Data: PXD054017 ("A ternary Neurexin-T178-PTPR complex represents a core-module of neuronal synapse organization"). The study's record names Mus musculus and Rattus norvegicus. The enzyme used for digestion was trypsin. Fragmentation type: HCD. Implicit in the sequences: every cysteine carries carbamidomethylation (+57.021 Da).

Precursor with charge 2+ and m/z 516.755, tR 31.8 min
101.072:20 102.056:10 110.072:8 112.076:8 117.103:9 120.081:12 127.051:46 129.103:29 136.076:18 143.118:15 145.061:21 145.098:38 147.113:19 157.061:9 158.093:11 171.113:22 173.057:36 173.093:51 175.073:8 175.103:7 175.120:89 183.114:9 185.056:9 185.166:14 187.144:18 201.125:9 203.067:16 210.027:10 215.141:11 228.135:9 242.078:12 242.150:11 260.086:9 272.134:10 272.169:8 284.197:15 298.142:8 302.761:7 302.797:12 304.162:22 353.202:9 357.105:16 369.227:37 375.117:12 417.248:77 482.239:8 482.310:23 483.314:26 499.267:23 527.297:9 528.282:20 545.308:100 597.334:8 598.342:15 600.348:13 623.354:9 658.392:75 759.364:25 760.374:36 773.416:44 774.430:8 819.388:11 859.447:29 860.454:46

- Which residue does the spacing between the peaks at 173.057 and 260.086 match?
  Gap of 87.029 observed, consistent with residue mass 87.032 for serine (S).

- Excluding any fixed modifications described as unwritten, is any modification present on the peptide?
  Modifications to report: none.

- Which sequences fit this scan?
  GDSDLQLER, probability 99%

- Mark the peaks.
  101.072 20 immonium Q
102.056 10 immonium E
110.072 8 n/a
112.076 8 n/a
117.103 9 n/a
120.081 12 n/a
127.051 46 n/a
129.103 29 n/a
136.076 18 n/a
143.118 15 n/a
145.061 21 a2
145.098 38 n/a
147.113 19 n/a
157.061 9 n/a
158.093 11 y1-NH3
171.113 22 n/a
173.057 36 b2
173.093 51 n/a
175.073 8 int DS-CO
175.103 7 n/a
175.120 89 y1
183.114 9 n/a
185.056 9 int DS-H2O
185.166 14 n/a
187.144 18 n/a
201.125 9 n/a
203.067 16 int DS
210.027 10 n/a
215.141 11 n/a
228.135 9 n/a
242.078 12 b3-H2O
242.150 11 int LQ
260.086 9 b3
272.134 10 n/a
272.169 8 n/a
284.197 15 n/a
298.142 8 n/a
302.761 7 n/a
302.797 12 n/a
304.162 22 y2
353.202 9 n/a
357.105 16 b4-H2O
369.227 37 n/a
375.117 12 b4
417.248 77 y3
482.239 8 n/a
482.310 23 n/a
483.314 26 n/a
499.267 23 n/a
527.297 9 y4-H2O
528.282 20 y4-NH3
545.308 100 y4
597.334 8 n/a
598.342 15 n/a
600.348 13 n/a
623.354 9 n/a
658.392 75 y5
759.364 25 n/a
760.374 36 n/a
773.416 44 y6
774.430 8 n/a
819.388 11 n/a
859.447 29 n/a
860.454 46 y7

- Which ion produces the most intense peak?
  m/z 545.308 is labelled y4, which refers to the last 4 residues (QLER), charge 1+.

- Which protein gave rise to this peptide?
  Tubulin beta-3 chain (Tubb3, Q9ERD7, Mus musculus), residues 38 to 46 (other genes whose proteins hold it: 8).

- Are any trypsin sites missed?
  No.

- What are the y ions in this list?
  y1, y2, y3, y4, y5, y6 and y7.